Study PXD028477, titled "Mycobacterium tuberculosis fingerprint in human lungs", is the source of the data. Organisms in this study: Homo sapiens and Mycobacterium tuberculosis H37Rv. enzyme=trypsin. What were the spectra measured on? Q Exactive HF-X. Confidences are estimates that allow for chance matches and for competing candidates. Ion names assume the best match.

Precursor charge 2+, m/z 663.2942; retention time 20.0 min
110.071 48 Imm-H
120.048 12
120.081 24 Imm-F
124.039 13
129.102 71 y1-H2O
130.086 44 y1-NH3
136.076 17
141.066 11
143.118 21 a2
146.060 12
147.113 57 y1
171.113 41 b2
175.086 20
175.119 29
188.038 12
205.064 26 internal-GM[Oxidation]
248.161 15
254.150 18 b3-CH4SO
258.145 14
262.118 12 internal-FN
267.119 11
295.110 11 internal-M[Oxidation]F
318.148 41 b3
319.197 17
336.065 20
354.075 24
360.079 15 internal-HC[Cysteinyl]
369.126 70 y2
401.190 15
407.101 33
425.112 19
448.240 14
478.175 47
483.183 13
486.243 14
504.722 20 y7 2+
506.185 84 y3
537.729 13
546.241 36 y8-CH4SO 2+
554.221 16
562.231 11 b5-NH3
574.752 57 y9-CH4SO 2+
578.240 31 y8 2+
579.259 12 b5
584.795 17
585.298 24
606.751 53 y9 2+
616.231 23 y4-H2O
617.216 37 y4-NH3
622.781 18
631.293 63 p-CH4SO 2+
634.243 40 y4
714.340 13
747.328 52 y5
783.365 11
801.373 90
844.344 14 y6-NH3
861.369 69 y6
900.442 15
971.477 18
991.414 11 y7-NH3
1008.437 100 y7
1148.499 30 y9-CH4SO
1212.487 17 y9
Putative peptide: LGM[Oxidation]FNIQHC[Cysteinyl]K (strong, 90%)
PTMs: oxidation on M3 and cysteinylation on C9
Monoisotopic mass: 1324.5726 Da
Protein: Alpha-1-antitrypsin (SERPINA1, P01009)
Order not fixed by the main ion series: none